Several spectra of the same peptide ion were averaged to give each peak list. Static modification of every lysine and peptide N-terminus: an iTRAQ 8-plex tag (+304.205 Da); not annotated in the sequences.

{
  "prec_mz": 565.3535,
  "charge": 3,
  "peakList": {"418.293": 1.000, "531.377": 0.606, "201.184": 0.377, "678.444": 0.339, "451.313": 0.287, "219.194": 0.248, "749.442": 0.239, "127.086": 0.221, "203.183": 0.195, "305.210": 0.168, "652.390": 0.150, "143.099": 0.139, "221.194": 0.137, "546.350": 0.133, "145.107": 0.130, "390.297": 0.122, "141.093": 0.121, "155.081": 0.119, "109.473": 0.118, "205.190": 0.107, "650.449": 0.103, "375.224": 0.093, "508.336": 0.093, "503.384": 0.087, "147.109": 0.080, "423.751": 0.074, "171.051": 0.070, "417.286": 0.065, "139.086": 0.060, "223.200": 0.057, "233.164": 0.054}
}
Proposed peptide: LIFIGPPGSGK [99%]
PTMs: only the fixed ones | Molecular formula: C66[13C]14H132N18[15N]2O19 | Explained intensity: 64% | Bonds covered: 8 of 10 | Protein: Adenylate kinase 4 (ADK1, O82514) | Organism: Arabidopsis thaliana | Residues the ladder does not order: I4-G5, G8-S9
Annotation: 127.086 [int GP-CO], 155.081 [int GP], 305.210 [cleaved tag], 375.224 [y5^2], 390.297 [a1], 418.293 [b1], 423.751 [y6^2], 451.313 [y1], 503.384 [a2], 508.336 [y2], 531.377 [b2], 650.449 [a3], 652.390 [y4], 678.444 [b3], 749.442 [y5]

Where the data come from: Source species: Arabidopsis thaliana. Which fragmentation method? HCD.